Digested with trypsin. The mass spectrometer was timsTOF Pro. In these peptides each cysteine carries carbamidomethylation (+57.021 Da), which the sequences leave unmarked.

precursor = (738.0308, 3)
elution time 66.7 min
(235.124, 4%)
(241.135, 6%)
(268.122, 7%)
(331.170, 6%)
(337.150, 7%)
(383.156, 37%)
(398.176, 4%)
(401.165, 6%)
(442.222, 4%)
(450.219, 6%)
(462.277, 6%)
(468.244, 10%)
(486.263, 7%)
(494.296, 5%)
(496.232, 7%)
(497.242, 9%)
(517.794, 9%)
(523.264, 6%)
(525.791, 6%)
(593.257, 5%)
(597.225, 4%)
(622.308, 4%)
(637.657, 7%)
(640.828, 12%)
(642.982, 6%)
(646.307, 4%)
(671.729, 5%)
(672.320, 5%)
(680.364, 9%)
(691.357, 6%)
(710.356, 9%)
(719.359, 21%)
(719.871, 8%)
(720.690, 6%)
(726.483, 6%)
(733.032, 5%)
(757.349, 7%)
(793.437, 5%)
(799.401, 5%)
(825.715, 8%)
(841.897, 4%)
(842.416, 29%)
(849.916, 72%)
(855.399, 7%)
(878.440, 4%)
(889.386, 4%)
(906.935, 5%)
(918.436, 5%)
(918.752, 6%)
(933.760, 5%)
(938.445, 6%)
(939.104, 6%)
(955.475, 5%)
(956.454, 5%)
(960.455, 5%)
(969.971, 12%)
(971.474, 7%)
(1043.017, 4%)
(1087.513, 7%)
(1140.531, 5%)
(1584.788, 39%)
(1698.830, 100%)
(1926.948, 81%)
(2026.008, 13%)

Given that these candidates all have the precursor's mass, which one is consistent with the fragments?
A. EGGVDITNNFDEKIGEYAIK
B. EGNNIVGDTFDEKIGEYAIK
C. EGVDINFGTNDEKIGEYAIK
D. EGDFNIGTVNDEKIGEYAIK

Option C: EGVDINFGTNDEKIGEYAIK.

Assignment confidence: high
Ion assignments:
1698.830 y15
1926.948 y17
849.916 y15++
1584.788 y14
383.156 b4-H2O
719.359 y13++
2026.008 y18
710.356 y13-H2O++
680.364 y6
496.232 b5-H2O
757.349 b7-H2O
401.165 b4
642.982 y17+++
525.791 y9++
955.475 y17-NH3++
494.296 y4
793.437 y7